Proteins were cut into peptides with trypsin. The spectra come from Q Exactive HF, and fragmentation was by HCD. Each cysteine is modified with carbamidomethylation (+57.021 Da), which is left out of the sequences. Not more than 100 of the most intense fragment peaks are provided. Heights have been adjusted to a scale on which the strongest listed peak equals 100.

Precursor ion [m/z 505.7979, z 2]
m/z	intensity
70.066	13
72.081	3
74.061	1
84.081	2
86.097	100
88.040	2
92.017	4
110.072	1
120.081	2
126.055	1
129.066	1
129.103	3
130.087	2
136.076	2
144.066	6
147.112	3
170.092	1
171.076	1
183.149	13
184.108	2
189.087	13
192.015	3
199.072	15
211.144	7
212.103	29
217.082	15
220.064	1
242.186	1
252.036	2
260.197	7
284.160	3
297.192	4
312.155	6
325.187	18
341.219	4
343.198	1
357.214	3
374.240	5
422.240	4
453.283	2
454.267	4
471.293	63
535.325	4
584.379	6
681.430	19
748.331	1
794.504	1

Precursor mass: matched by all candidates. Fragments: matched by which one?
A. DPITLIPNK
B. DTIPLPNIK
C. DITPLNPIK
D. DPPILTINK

DTIPLPNIK, option B. Matched b and y ions by option: 3 for A, 8 for B, 6 for C and 2 for D.

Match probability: 0.99
Peak identities: 70.066 -> imm P, 74.061 -> imm T, 84.081 -> imm K-NH3, 86.097 -> imm L/I, 88.040 -> a1, 129.103 -> y1-H2O, 130.087 -> y1-NH3, 147.112 -> y1, 183.149 -> internal IP-CO, 184.108 -> internal PN-CO, 189.087 -> a2, 199.072 -> b2-H2O, 211.144 -> internal IP, 212.103 -> internal PN, 217.082 -> b2, 242.186 -> y2-H2O, 260.197 -> y2, 312.155 -> b3-H2O, 325.187 -> internal LPN, 341.219 -> y6++, 357.214 -> y3-NH3, 374.240 -> y3, 422.240 -> internal PLPN, 453.283 -> y4-H2O, 454.267 -> y4-NH3, 471.293 -> y4, 535.325 -> internal PLPNI, 584.379 -> y5, 681.430 -> y6